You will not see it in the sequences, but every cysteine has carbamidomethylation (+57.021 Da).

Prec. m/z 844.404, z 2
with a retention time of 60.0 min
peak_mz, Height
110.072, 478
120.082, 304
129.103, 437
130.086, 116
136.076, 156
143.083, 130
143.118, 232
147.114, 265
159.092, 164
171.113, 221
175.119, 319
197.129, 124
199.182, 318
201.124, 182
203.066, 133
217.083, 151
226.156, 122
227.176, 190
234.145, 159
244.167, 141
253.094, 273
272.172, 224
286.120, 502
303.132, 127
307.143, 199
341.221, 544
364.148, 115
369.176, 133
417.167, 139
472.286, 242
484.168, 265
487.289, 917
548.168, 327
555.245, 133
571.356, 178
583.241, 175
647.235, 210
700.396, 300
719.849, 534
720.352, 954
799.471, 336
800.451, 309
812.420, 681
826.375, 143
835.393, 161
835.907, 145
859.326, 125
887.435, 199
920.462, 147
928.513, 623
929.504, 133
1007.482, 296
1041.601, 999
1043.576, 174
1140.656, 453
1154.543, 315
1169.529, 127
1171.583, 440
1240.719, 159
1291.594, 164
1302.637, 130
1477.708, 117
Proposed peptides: {"AVSEFFSSSCVPGVSK": 0.90}
Modifications: only the fixed ones; Theoretical neutral mass: 1686.7923 Da; Cleavages seen: 7 of 15; Source protein: Serotransferrin (tfa, B8JL43); Residues: 159-174; Observed mass: 1686.793 Da; Residues whose order the peaks leave open: A1-V2, S3-F5, S8-V11, P12-V14
Ion assignments:
  120.08 imm F
  129.10 y1-H2O
  130.09 y1-NH3
  143.12 a2
  147.11 y1
  171.11 b2
  234.15 y2
  369.18 b4-H2O
  487.29 y5
  835.39 precursor-H2O²⁺
  920.46 y9
  1007.48 y10
  1154.54 y11

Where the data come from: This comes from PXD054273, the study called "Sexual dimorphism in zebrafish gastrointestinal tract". The sample originates from Danio rerio. Conditions of this sample: material: gastrointestinal tract. Protease used: trypsin. Instrument = Q Exactive HF; fragmentation = HCD.